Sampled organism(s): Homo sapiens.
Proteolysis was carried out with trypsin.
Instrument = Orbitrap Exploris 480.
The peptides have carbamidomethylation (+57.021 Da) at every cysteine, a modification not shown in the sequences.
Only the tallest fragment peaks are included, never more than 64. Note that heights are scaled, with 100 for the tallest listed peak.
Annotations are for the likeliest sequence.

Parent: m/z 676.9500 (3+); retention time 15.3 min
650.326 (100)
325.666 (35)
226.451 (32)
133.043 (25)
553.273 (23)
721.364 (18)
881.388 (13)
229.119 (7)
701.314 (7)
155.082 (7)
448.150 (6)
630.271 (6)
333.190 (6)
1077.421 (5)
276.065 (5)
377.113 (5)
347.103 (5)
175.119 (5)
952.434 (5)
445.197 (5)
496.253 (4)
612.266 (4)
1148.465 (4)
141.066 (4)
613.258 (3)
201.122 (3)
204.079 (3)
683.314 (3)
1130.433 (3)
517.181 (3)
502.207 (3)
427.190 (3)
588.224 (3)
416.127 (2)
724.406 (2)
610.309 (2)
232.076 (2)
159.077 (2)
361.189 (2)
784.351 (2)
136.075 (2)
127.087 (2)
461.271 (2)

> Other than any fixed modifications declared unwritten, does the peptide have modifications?
No.

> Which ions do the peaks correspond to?
ion	m/z
internal PG-CO	127.087
Imm-C(cam)	133.043
Imm-Y	136.075
internal TG-H2O	141.066
internal PG	155.082
internal TG	159.077
y1	175.119
a2	201.122
internal AC-CO	204.079
b2	229.119
internal AC	232.076
internal CD	276.065
y6++	325.666
y3	333.190
internal CDA	347.103
y7++	361.189
internal TCD	377.113
b4-H2O	427.190
b4	445.197
internal ATCD	448.150
y4	496.253
b5	502.207
y5	553.273
b6-H2O	612.266
b6-NH3	613.258
b6	630.271
y6	650.326
b7	701.314
y7	721.364
b8-H2O	784.351
y8	881.388
y9	952.434
b10	1077.421
b11-H2O	1130.433
b11	1148.465

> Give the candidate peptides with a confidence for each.
LDTDGQATCDACAPGYTGR, almost certain, 99%

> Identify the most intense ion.
m/z: 650.326 | Ion: y6 | Description: the last 6 residues (PGYTGR), charge 1+

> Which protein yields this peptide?
Basement membrane-specific heparan sulfate proteoglycan core protein (HSPG2, P98160), residues 831 to 849.

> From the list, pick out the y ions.
y1, y3, y4, y5, y6, y7, y8 and y9.

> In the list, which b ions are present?
b2, b4, b5, b6, b7, b10 and b11.